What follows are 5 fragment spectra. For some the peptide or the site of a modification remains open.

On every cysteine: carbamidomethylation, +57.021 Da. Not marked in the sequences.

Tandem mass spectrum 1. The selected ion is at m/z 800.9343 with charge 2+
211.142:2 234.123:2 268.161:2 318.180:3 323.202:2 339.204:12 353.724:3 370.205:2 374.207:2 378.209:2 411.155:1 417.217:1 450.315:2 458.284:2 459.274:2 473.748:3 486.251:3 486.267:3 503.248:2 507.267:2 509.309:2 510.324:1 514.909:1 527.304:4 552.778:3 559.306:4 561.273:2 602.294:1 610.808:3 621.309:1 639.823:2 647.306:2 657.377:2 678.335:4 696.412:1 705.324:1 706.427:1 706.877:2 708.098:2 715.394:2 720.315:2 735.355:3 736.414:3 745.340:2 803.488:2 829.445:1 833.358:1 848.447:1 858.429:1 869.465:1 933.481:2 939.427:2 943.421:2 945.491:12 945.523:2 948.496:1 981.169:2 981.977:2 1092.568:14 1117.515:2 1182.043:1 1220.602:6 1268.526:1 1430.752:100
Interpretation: AVPIQFPIGSESN[Deamidated]LK
How sure: 0.75
Peaks accounted for: {"678.34": "y6", "735.36": "y7", "848.45": "y8", "945.49": "y9", "1092.57": "y10", "1220.60": "y11", "610.81": "y11 2+", "1430.75": "y13", "268.16": "b3", "509.31": "b5", "602.29": "y11-NH3 2+", "706.88": "y13-H2O 2+", "736.41": "b7-NH3", "339.20": "internal PIQ", "696.41": "internal PIQFPI"}

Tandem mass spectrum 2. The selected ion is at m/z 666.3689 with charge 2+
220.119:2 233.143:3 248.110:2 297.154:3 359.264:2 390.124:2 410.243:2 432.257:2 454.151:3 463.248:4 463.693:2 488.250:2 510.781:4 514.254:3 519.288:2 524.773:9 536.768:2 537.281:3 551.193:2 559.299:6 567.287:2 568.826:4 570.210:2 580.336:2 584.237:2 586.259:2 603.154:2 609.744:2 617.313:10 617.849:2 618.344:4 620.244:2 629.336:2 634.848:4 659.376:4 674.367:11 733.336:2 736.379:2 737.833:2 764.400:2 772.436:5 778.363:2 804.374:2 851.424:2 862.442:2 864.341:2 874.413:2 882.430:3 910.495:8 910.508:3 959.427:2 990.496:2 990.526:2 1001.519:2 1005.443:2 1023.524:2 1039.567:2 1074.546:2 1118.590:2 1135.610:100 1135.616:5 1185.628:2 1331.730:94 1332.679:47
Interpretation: PVPQHVADEVIK
How sure: 0.99
Matched intensity: 55%
Species: Caulobacter vibrioides
Order taken from the database: P3-Q4, A7-E9
Peaks accounted for: {"359.26": "y3", "674.37": "y6", "910.50": "y8", "1135.61": "y10", "617.85": "y11 2+", "559.30": "b5", "536.77": "b10 2+", "1185.63": "b11", "510.78": "y9-H2O 2+", "1118.59": "y10-NH3", "1331.73": "p"}

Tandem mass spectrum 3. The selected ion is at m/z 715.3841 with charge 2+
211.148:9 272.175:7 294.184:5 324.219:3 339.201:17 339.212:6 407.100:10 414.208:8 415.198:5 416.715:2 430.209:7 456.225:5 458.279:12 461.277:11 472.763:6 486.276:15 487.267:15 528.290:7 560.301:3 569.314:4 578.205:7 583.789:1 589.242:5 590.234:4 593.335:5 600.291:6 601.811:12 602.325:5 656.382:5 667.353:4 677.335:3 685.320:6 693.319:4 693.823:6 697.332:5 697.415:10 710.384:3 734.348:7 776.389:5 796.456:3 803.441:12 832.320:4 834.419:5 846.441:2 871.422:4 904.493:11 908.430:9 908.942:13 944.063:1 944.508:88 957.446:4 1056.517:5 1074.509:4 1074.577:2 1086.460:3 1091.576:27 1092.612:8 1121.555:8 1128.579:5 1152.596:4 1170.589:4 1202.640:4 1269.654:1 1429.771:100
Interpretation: PIQFPIGSESNLK
How sure: 0.98
Matched intensity: 50%
Species: Caulobacter vibrioides
Order taken from the database: P1-Q3, P5-G7, S8-E9, L12-K13
Peaks accounted for: {"461.28": "y4", "677.34": "y6", "944.51": "y9", "472.76": "y9 2+", "1091.58": "y10", "339.20": "b3", "486.28": "b4", "1056.52": "b10", "1170.59": "b11", "601.81": "y11-NH3 2+", "458.28": "a4", "1429.77": "p"}

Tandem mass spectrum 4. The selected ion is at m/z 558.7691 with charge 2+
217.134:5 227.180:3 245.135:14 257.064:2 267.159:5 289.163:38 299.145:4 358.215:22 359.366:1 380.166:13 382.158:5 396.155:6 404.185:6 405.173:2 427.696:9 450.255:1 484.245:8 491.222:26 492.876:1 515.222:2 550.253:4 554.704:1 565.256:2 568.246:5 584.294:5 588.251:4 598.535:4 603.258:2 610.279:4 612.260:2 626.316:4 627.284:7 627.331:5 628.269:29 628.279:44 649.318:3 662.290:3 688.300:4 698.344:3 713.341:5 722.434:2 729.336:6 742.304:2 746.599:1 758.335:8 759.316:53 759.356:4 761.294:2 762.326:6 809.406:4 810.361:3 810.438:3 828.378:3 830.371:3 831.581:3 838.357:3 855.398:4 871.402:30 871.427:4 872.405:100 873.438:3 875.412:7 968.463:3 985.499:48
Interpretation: MLLMHSN[Deamidated]NR
How sure: 0.99
Matched intensity: 67%
Species: Caulobacter vibrioides
Order taken from the database: N8-R9
Peaks accounted for: {"289.16": "y2", "404.19": "y3", "491.22": "y4", "628.28": "y5", "759.32": "y6", "380.17": "y6 2+", "872.41": "y7", "985.50": "y8", "245.14": "b2", "358.22": "b3", "626.32": "b5", "713.34": "b6", "828.38": "b7", "610.28": "y5-H2O", "742.30": "y6-NH3", "427.70": "y7-H2O 2+", "968.46": "y8-NH3", "484.25": "y8-H2O 2+", "810.36": "b7-H2O", "217.13": "a2", "550.25": "p-NH3 2+"}

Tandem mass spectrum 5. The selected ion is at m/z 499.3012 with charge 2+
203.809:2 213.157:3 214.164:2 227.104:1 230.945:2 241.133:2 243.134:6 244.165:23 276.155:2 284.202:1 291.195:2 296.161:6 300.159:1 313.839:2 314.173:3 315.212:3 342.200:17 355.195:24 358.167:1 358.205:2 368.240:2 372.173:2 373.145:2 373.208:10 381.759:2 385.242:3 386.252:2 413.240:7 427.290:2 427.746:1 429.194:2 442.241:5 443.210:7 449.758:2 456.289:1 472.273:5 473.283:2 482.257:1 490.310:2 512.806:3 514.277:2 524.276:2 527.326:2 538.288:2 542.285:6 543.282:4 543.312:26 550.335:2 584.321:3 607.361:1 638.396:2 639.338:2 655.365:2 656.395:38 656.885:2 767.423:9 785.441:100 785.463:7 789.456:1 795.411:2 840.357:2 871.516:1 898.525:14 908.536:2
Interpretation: VIEIAVEPK
How sure: 0.99
Matched intensity: 74%
Species: Caulobacter vibrioides
Order taken from the database: P8-K9
Peaks accounted for: {"244.17": "y2", "373.21": "y3", "472.27": "y4", "543.31": "y5", "656.40": "y6", "785.44": "y7", "898.53": "y8", "449.76": "y8 2+", "213.16": "b2", "342.20": "b3", "355.20": "y3-H2O", "638.40": "y6-H2O", "767.42": "y7-H2O", "227.10": "internal EP", "243.13": "internal IE", "296.16": "internal EIA-H2O", "314.17": "internal EIA", "413.24": "internal EIAV"}

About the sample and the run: Derived from Caulobacter vibrioides NA1000. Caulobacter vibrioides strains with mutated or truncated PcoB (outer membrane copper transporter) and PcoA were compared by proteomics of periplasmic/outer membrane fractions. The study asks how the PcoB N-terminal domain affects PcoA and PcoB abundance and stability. Periplasmic/OM extraction with Zwittergent, FASP digestion with trypsin or trypsin/Glu-C, nanoElute C18 column, timsTOF Pro PASEF, Mascot search. Experimental condition: strain: NA1000; medium: PYE. The peptides result from digestion with trypsin. Spectrometer: timsTOF Pro.